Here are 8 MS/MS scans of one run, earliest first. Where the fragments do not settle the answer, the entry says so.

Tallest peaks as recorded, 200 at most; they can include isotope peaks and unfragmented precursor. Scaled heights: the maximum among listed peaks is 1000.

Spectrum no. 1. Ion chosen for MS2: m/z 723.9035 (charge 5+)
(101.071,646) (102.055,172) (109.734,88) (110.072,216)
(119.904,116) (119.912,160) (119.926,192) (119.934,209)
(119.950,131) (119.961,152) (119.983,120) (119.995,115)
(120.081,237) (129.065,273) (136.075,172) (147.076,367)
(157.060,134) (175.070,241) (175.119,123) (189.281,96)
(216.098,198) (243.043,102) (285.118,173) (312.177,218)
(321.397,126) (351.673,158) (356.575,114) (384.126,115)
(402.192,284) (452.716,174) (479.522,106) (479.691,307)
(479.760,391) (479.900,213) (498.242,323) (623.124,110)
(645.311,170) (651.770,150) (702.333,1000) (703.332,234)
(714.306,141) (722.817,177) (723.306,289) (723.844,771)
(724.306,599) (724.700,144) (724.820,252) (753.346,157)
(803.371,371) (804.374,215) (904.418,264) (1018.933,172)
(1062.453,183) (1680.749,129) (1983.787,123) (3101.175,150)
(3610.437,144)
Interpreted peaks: 101.071 is imm Q | 110.072 is imm H | 120.081 is imm F | 136.075 is imm Y | 147.076 is a2 | 157.060 is b2-H2O | 175.070 is b2 | 175.119 is y1 | 216.098 is internal SQ | 285.118 is b3-H2O | 312.177 is y2 | 351.673 is y6(2+) | 402.192 is y7(2+) | 452.716 is y8(2+) | 498.242 is y4 | 645.311 is y5 | 702.333 is y6 | 703.332 is y6+i | 803.371 is y7 | 804.374 is y7+i | 904.418 is y8 | 1018.933 is y20(2+) | 1062.453 is y21(2+)
Top hit: SSQSNYGQHGSGSSQSSGYGQHGSSSGQTTGFGQ(+0.98)HR (good, 90%)
Protein: Filaggrin-2 (FLG2, Q5D862)
Species: Homo sapiens

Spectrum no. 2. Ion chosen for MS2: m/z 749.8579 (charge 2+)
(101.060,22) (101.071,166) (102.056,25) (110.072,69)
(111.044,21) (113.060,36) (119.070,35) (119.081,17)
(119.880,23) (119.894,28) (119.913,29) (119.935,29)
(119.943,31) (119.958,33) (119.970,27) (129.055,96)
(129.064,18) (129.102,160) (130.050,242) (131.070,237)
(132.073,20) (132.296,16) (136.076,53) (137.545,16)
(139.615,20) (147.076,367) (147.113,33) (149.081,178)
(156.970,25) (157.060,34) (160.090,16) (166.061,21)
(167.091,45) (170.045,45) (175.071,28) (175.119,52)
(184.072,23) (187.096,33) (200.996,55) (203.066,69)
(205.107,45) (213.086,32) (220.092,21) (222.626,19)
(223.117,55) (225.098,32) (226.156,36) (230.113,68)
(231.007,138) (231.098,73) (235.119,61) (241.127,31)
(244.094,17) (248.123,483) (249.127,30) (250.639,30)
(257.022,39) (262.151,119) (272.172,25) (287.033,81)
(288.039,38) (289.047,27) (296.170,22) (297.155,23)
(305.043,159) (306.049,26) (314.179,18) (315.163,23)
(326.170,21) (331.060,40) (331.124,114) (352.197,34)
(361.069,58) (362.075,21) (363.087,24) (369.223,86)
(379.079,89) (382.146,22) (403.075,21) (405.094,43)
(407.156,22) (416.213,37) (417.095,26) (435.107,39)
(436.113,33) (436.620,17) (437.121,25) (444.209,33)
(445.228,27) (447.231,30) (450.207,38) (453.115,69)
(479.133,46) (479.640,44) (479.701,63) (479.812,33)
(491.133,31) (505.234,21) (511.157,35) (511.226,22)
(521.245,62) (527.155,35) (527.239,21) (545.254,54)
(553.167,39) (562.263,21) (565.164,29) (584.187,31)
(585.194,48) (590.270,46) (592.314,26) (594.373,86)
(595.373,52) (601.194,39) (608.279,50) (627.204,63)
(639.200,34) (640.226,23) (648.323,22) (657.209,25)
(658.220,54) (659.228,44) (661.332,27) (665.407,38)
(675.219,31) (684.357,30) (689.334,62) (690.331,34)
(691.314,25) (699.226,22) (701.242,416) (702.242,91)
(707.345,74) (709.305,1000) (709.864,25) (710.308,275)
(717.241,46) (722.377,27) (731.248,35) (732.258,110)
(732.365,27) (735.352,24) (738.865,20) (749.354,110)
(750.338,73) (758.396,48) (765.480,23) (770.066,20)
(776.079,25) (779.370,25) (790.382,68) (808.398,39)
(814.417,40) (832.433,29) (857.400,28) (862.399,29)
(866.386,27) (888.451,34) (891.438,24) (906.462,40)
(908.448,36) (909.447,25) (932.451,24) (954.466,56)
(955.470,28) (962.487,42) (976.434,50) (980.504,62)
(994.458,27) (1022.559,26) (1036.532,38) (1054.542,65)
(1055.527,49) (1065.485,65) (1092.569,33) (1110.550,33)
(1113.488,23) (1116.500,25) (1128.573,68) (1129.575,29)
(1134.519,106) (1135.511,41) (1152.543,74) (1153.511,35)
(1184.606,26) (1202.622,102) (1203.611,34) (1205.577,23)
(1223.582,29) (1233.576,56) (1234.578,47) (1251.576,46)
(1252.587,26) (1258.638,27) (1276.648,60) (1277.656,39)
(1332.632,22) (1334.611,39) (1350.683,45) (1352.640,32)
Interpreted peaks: 101.071 is imm Q | 110.072 is imm H | 129.064 is y1-H2O | 130.050 is y1-NH3 | 147.076 is y1 | 175.071 is a2 | 203.066 is b2 | 230.113 is y2-H2O | 231.098 is y2-NH3 | 248.123 is y2 | 249.127 is y2+i | 331.124 is b3 | 416.213 is y4-H2O | 444.209 is b4 | 450.207 is internal PHSQ | 521.245 is internal PHSQA | 527.239 is b5-H2O | 545.254 is b5 | 608.279 is internal PHSQAS | 779.370 is b7 | 857.400 is y8 | 866.386 is b8 | 954.466 is y9 | 955.470 is y9+i | 976.434 is b9-H2O | 994.458 is b9 | 1065.485 is b10 | 1134.519 is b11-H2O | 1233.576 is b12-H2O | 1234.578 is b12-H2O+i | 1251.576 is b12 | 1252.587 is b12+i | 1352.640 is b13
Top hit: SDQLTPHSQASVTQ (firm, 99%)
Protein: Zinc finger protein 384 (ZNF384, Q8TF68)
Species: Homo sapiens

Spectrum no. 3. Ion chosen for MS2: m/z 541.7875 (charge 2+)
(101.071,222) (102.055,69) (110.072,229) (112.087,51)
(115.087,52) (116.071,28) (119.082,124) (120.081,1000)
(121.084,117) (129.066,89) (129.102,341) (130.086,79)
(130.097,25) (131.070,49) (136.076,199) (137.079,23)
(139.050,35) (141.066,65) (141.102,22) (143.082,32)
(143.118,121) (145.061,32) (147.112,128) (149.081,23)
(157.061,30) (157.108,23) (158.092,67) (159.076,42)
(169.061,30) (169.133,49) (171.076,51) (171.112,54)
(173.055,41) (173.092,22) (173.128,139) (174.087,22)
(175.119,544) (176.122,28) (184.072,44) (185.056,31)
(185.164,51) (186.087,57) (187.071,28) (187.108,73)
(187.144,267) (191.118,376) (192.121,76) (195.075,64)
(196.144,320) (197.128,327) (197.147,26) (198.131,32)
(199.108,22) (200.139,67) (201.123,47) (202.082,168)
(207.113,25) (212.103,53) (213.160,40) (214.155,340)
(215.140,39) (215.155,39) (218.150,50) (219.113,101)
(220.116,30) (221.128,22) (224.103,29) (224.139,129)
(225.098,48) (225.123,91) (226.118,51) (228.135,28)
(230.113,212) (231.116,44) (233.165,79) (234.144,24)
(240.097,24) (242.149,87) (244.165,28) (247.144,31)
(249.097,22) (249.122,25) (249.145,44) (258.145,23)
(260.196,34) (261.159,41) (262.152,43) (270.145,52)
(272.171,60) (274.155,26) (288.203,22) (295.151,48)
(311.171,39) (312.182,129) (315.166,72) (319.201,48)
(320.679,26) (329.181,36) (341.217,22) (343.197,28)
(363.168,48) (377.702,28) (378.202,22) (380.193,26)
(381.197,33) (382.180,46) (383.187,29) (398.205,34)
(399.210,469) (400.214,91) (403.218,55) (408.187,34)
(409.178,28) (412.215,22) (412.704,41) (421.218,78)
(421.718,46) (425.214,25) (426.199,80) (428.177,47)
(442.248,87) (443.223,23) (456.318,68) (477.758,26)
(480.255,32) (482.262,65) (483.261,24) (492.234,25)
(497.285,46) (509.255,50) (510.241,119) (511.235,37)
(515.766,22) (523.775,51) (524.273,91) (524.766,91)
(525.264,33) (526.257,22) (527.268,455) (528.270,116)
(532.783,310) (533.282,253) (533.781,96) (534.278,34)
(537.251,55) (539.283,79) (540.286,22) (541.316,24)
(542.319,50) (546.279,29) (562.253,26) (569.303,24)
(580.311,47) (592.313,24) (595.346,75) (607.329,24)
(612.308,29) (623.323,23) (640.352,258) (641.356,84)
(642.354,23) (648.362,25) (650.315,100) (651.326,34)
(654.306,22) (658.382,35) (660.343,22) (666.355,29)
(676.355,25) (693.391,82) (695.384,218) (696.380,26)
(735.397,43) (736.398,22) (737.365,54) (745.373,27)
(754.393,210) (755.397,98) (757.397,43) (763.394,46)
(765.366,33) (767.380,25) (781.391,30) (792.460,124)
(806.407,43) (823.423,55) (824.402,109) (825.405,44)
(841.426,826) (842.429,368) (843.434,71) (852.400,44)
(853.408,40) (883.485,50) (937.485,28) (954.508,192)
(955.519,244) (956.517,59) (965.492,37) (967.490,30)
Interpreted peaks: 101.071 is a1 | 110.072 is imm H | 112.087 is imm R-NH3 | 157.108 is y1-H2O | 158.092 is y1-NH3 | 173.128 is internal LS-CO | 174.087 is internal SN-CO | 175.119 is y1 | 176.122 is y1+i | 184.072 is internal SN-H2O | 200.139 is internal NL-CO | 201.123 is internal LS | 202.082 is internal SN | 214.155 is a2 | 215.155 is a2+i | 224.139 is b2-H2O | 225.098 is internal SH | 225.123 is b2-NH3 | 228.135 is internal NL | 242.149 is b2 | 295.151 is y2-NH3 | 311.171 is b3-H2O | 315.166 is internal LSN | 320.679 is y5(2+) | 329.181 is b3 | 377.702 is y6(2+) | 378.202 is y6(2+)+i | 381.197 is y3-H2O | 382.180 is y3-NH3 | 399.210 is y3 | 400.214 is y3+i | 412.215 is y7-H2O(2+) | 412.704 is y7-NH3(2+) | 421.218 is y7(2+) | 421.718 is y7(2+)+i | 425.214 is b4-H2O | 426.199 is b4-NH3 | 443.223 is b4 | 477.758 is y8(2+) | 509.255 is y4-H2O | 510.241 is y4-NH3 | 527.268 is y4 | 528.270 is y4+i | 532.783 is parent-H2O(2+) | 533.282 is parent-H2O(2+)+i | 533.781 is parent-H2O(2+)+2i | 534.278 is parent-H2O(2+)+3i | 539.283 is b5-NH3 | 540.286 is b5-NH3+i | 623.323 is y5-NH3 | 640.352 is y5 | 641.356 is y5+i | 642.354 is y5+2i | 666.355 is b6-H2O | 737.365 is y6-NH3 | 754.393 is y6 | 755.397 is y6+i | 823.423 is y7-H2O | 824.402 is y7-NH3 | 825.405 is y7-NH3+i | 841.426 is y7 | 842.429 is y7+i | 843.434 is y7+2i | 937.485 is y8-NH3 | 954.508 is y8
Top hit: QLSNLQSHR (firm, 99%)
Protein: Zinc finger protein 384 (ZNF384, Q8TF68)
Species: Homo sapiens

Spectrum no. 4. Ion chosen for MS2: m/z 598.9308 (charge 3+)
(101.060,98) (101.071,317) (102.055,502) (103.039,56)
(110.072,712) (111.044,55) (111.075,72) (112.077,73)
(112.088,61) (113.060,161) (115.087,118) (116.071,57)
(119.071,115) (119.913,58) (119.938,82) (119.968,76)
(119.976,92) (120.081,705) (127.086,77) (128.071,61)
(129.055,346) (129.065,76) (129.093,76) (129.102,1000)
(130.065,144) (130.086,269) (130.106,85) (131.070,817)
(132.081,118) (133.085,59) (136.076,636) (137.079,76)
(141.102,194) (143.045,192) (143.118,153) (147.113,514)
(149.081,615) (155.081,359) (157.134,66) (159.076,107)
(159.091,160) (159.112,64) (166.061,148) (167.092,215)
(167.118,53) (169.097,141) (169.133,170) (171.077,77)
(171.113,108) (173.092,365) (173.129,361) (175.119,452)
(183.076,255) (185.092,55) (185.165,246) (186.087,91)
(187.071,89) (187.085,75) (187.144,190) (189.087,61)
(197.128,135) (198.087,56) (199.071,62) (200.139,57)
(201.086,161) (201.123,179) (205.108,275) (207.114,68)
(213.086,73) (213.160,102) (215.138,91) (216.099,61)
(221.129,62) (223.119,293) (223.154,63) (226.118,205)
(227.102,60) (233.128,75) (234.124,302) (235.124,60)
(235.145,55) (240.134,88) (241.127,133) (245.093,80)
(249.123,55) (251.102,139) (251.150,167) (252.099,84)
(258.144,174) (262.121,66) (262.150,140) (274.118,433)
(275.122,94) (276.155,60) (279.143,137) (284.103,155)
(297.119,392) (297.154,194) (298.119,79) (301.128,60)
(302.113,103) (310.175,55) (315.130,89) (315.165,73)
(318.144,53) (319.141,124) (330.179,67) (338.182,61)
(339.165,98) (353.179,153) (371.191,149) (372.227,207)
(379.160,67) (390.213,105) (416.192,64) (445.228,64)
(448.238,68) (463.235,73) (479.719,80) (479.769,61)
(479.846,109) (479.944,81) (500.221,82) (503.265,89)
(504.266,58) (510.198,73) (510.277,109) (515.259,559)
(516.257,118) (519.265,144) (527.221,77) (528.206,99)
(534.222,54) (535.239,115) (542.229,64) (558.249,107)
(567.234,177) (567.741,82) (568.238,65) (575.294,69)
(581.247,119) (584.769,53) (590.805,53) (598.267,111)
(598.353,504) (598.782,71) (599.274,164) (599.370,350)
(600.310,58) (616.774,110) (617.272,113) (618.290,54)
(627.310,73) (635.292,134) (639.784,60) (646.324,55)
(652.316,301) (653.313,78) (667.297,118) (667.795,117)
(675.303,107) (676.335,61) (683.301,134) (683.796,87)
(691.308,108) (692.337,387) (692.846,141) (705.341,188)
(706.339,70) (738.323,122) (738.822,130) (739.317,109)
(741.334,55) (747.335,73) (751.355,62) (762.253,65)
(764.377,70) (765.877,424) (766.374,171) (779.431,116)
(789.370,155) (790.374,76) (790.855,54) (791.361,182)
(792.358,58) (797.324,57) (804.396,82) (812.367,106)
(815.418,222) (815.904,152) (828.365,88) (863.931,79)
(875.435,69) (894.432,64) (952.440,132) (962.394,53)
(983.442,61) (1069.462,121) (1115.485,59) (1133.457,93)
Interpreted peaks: no ion series assigned
Top hit: unidentified

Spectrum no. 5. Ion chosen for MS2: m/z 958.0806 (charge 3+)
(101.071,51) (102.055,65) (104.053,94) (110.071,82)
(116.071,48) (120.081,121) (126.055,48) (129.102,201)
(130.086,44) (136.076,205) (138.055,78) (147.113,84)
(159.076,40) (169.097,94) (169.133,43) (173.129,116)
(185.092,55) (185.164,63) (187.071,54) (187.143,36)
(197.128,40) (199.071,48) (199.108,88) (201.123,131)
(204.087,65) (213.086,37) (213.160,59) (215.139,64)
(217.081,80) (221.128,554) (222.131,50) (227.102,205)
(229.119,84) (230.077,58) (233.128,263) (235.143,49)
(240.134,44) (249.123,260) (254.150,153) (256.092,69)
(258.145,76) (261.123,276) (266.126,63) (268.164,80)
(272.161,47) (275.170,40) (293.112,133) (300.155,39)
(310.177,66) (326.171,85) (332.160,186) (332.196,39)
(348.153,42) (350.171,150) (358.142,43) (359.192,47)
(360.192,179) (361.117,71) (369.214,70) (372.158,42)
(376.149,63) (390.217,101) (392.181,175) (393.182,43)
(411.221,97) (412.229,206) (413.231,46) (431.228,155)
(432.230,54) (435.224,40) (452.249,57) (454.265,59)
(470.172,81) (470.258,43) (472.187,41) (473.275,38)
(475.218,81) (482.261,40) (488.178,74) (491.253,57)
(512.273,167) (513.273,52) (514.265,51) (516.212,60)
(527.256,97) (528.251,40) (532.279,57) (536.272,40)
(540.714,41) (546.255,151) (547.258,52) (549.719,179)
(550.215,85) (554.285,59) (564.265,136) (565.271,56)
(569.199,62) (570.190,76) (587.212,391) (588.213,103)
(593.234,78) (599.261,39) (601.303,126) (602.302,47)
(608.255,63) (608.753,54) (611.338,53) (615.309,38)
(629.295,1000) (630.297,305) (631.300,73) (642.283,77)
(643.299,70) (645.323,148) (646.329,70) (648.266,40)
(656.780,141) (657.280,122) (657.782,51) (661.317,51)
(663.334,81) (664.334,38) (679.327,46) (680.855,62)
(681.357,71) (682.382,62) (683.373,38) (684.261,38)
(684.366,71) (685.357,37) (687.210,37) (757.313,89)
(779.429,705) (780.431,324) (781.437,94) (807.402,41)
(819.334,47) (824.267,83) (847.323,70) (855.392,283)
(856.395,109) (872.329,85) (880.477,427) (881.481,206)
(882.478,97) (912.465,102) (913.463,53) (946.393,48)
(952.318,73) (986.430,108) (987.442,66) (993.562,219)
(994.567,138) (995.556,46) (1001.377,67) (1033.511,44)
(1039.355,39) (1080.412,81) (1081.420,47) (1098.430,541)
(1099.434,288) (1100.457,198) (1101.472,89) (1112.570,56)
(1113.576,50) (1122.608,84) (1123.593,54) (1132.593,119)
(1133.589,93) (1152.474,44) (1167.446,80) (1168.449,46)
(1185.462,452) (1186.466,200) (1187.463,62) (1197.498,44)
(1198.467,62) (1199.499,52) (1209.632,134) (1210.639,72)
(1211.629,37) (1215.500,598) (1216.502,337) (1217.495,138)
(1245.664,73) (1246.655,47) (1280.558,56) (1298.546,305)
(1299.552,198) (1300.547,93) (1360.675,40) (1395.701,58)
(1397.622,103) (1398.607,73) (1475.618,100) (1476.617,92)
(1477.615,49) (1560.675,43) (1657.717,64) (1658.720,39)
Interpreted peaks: 101.071 is imm Q | 102.055 is imm E | 104.053 is imm M | 110.071 is imm H | 129.102 is y1-H2O | 130.086 is y1-NH3 | 136.076 is imm Y | 147.113 is y1 | 173.129 is internal LS-CO | 185.092 is internal SP | 185.164 is internal VL-CO | 197.128 is b2-CH4SO | 199.071 is internal E(-18.01)S | 199.108 is internal PE-CO | 201.123 is internal LS | 213.086 is internal DP | 213.160 is internal VL | 227.102 is internal PE | 230.077 is internal ND | 233.128 is a2 | 256.092 is internal E(-18.01)SG | 258.145 is y2-NH3 | 261.123 is b2 | 266.126 is internal HQ | 268.164 is internal GLP | 275.170 is y2 | 358.142 is internal PEM | 360.192 is internal PYV | 361.117 is internal MND | 372.158 is b3 | 376.149 is internal DPY | 412.229 is y3 | 413.231 is y3+i | 472.187 is internal PEMN | 473.275 is internal PYVL | 475.218 is internal DPYV | 516.212 is b5 | 527.256 is y4 | 540.714 is y9-H2O(2+) | 549.719 is y9(2+) | 587.212 is internal PEMND | 588.213 is internal PEMND+i | 593.234 is y10(2+) | 601.303 is a6 | 602.302 is a6+i | 629.295 is b6 | 630.297 is b6+i | 631.300 is b6+2i | 642.283 is y5 | 684.261 is internal PEMNDP | 687.210 is internal PEDDDD | 757.313 is y6 | 855.392 is b8 | 856.395 is b8+i | 872.329 is y7 | 986.430 is b9 | 1001.377 is y8 | 1080.412 is y9-H2O | 1081.420 is y9-H2O+i | 1098.430 is y9 | 1099.434 is y9+i | 1167.446 is y10-H2O | 1168.449 is y10-H2O+i | 1185.462 is y10 | 1186.466 is y10+i | 1187.463 is y10+2i | 1197.498 is b11-H2O | 1198.467 is b11-NH3 | 1215.500 is b11 | 1216.502 is b11+i | 1217.495 is b11+2i | 1298.546 is y11 | 1299.552 is y11+i | 1300.547 is y11+2i | 1397.622 is y12 | 1475.618 is b13 | 1476.617 is b13+i | 1477.615 is b13+2i | 1560.675 is y13 | 1657.717 is y14 | 1658.720 is y14+i
Top hit: M(+15.99)LE(-18.01)SGLPEMNDPYVLSPEDDDDHQK (tentative, 60%); else M(+15.99)LESGLPE(-18.01)MNDPYVLSPEDDDDHQK (speculative, 15%); else M(+15.99)LESGLPEMND(-18.01)PYVLSPEDDDDHQK (speculative, 10%); else M(+15.99)LES(-18.01)GLPEMNDPYVLSPEDDDDHQK (speculative, 5%); else anything else (speculative, 10%)
The peaks do not settle the modification site.
Protein: Zinc finger protein 384 (ZNF384, Q8TF68)
Species: Homo sapiens

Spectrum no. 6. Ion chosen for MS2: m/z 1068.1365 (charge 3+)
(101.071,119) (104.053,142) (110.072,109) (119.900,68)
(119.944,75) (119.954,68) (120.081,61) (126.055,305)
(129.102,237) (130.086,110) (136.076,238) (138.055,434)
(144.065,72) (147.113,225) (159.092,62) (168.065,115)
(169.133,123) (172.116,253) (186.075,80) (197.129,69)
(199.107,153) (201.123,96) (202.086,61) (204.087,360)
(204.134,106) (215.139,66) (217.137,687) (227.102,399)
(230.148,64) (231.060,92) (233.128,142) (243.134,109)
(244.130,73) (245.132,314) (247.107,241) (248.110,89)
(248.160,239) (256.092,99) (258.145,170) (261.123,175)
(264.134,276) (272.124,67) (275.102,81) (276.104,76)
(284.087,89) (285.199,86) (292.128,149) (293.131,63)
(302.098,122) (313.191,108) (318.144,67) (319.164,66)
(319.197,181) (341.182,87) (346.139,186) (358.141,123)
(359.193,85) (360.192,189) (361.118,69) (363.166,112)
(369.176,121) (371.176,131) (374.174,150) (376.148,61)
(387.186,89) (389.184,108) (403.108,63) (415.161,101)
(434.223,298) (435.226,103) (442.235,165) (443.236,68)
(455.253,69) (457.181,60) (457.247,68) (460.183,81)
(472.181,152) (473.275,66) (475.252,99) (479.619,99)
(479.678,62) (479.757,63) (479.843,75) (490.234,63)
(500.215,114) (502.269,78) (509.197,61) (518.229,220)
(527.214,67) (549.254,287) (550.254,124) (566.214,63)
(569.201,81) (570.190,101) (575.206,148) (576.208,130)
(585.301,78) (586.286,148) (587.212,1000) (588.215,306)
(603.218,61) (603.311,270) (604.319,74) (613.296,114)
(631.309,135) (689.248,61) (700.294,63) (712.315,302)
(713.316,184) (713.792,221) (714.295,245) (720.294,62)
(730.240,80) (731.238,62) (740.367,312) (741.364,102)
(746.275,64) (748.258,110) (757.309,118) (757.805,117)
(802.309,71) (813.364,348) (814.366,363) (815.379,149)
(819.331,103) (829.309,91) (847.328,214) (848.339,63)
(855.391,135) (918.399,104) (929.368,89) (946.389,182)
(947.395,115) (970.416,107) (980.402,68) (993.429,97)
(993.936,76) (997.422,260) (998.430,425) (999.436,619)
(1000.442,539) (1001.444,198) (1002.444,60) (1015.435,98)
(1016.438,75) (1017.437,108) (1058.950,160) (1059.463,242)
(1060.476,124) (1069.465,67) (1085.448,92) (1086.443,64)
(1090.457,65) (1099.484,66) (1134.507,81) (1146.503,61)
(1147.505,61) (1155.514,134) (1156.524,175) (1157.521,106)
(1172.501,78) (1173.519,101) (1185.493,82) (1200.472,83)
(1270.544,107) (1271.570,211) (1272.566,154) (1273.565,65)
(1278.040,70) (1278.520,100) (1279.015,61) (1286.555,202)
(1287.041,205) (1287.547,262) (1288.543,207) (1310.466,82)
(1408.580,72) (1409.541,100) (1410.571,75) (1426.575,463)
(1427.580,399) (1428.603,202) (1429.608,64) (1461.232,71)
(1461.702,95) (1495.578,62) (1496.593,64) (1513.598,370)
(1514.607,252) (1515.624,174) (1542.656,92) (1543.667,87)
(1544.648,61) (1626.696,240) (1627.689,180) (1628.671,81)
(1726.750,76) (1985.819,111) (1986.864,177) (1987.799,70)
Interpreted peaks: 101.071 is imm Q | 104.053 is imm M | 110.072 is imm H | 129.102 is y1-H2O | 130.086 is y1-NH3 | 136.076 is imm Y | 147.113 is y1 | 204.134 is y2 | 217.137 is a2 | 245.132 is b2 | 258.145 is internal SGL | 319.164 is y3 | 358.141 is internal PEM | 360.192 is internal PYV | 361.118 is internal MND | 374.174 is b3 | 376.148 is internal DPY | 387.186 is internal LESG | 457.247 is y4-H2O | 473.275 is internal PYVL | 475.252 is y4 | 490.234 is a5 | 500.215 is b5-H2O | 518.229 is b5 | 585.301 is y5-H2O | 586.286 is y5-NH3 | 587.212 is internal PEMND | 588.215 is internal PEMND+i | 603.311 is y5 | 604.319 is y5+i | 613.296 is b6-H2O | 631.309 is b6 | 713.792 is y12(2+) | 714.295 is y12(2+)+i | 740.367 is y6 | 741.364 is y6+i | 757.309 is y13(2+) | 757.805 is y13(2+)+i | 855.391 is y7 | 970.416 is y8 | 993.429 is y17(2+) | 993.936 is y17(2+)+i | 1085.448 is y9 | 1086.443 is y9+i | 1099.484 is y19-NH3(2+) | 1173.519 is y20(2+) | 1200.472 is y10 | 1278.040 is y22-NH3(2+) | 1286.555 is y22(2+) | 1408.580 is y12-H2O | 1409.541 is y12-NH3 | 1426.575 is y12 | 1427.580 is y12+i | 1495.578 is y13-H2O | 1496.593 is y13-NH3 | 1513.598 is y13 | 1514.607 is y13+i | 1626.696 is y14 | 1627.689 is y14+i
Top hit: MLESGLPEMNDPYVLSPEDDDDHQK(+27.99)DGK (good, 90%)
Protein: Zinc finger protein 384 (ZNF384, Q8TF68)
Species: Homo sapiens

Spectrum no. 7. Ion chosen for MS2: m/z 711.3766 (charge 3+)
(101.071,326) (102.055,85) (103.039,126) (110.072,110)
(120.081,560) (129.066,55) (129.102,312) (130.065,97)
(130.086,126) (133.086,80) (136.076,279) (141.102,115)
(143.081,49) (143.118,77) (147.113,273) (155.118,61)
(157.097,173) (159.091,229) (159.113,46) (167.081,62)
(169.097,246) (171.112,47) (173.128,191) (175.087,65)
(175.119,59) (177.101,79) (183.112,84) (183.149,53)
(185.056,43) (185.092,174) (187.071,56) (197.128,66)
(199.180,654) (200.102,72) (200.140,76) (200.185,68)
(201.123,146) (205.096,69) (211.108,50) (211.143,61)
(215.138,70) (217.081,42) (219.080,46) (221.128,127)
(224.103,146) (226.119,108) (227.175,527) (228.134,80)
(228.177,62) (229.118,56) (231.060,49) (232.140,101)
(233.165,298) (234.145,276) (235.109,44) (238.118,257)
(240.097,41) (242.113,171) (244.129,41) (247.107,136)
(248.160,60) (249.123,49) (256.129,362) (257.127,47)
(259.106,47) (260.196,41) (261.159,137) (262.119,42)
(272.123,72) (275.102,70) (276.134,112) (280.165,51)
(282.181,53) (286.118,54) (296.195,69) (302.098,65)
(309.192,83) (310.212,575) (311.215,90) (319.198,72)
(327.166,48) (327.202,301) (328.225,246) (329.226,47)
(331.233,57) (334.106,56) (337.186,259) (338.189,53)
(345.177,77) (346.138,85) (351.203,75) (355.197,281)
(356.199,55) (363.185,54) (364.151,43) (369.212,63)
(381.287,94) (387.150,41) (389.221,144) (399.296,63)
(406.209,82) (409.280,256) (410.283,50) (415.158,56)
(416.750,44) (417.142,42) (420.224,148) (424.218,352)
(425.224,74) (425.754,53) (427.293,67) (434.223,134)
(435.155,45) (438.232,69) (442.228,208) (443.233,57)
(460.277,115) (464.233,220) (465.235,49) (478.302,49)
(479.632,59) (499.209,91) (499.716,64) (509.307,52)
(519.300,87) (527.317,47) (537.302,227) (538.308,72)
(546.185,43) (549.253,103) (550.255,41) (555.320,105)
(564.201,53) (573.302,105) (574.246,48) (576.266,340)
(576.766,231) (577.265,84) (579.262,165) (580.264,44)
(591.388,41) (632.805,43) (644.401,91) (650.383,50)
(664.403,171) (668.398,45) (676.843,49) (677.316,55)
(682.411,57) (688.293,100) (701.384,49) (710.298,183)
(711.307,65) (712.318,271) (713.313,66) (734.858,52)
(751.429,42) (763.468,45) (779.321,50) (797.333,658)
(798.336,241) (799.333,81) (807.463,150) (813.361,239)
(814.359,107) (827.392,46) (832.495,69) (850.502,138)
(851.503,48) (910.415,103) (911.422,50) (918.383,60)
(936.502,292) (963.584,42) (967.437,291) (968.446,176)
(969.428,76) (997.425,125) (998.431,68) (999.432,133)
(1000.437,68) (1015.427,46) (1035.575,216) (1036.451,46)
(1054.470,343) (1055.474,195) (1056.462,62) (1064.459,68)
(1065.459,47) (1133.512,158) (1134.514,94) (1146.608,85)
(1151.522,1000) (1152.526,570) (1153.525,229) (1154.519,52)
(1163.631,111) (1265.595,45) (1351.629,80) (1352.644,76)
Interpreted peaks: 102.055 is imm E | 129.102 is y1-H2O | 130.086 is y1-NH3 | 147.113 is y1 | 199.180 is a2 | 200.185 is a2+i | 224.103 is internal PSG-H2O | 227.175 is b2 | 228.177 is b2+i | 234.145 is y2 | 238.118 is internal PAS-H2O | 242.113 is internal PSG | 256.129 is internal PAS | 310.212 is b3-H2O | 311.215 is b3-H2O+i | 328.225 is b3 | 329.226 is b3+i | 334.106 is internal SMD | 345.177 is y3-H2O | 355.197 is internal VPAS | 356.199 is internal VPAS+i | 363.185 is y3 | 369.212 is internal TVPA | 399.296 is a4 | 409.280 is b4-H2O | 410.283 is b4-H2O+i | 427.293 is b4 | 435.155 is internal SMDT | 442.228 is internal PASVS | 443.233 is internal PASVS+i | 464.233 is y4 | 465.235 is y4+i | 576.266 is y11(2+) | 576.766 is y11(2+)+i | 577.265 is y11(2+)+2i | 579.262 is y5 | 580.264 is y5+i | 632.805 is y12(2+) | 664.403 is b7-H2O | 682.411 is b7 | 763.468 is b8-H2O | 779.321 is y7-H2O | 797.333 is y7 | 798.336 is y7+i | 799.333 is y7+2i | 850.502 is b9-H2O | 851.503 is b9-H2O+i | 910.415 is y8 | 911.422 is y8+i | 963.584 is b10-H2O | 967.437 is y9 | 968.446 is y9+i | 1036.451 is y10-H2O | 1054.470 is y10 | 1055.474 is y10+i | 1133.512 is y11-H2O | 1134.514 is y11-H2O+i | 1151.522 is y11 | 1152.526 is y11+i | 1153.525 is y11+2i | 1154.519 is y11+3i | 1351.629 is y13 | 1352.644 is y13+i
Top hit: LLTVPASVSLPSGISMDTESK (firm, 99%)
Protein: Zinc finger protein 384 (ZNF384, Q8TF68)
Species: Homo sapiens

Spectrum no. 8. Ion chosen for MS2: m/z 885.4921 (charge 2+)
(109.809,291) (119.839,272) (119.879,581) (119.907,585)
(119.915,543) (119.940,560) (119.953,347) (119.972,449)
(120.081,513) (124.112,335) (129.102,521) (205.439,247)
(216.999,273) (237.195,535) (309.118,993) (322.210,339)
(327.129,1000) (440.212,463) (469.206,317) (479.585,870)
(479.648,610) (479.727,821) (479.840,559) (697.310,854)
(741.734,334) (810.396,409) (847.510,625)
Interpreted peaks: 120.081 is imm F | 129.102 is y1-H2O | 309.118 is b3-H2O | 327.129 is b3 | 440.212 is b4 | 697.310 is b6 | 810.396 is b7 | 847.510 is y7
Top hit: Q(-17.03)SQLQELILQQIAFK (speculative, 20%); else QSQ(-17.03)LQELILQQIAFK (speculative, 20%); else anything else (tentative, 60%)
The peaks do not settle the modification site.

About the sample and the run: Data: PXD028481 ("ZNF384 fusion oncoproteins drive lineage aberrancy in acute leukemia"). The biological material was derived from Homo sapiens. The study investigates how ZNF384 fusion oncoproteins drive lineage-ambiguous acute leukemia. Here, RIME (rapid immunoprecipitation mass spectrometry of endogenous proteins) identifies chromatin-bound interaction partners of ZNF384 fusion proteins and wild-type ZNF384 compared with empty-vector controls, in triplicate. The peptides come from proteins digested with trypsin. Precursors were fragmented using HCD; instrument: Q Exactive.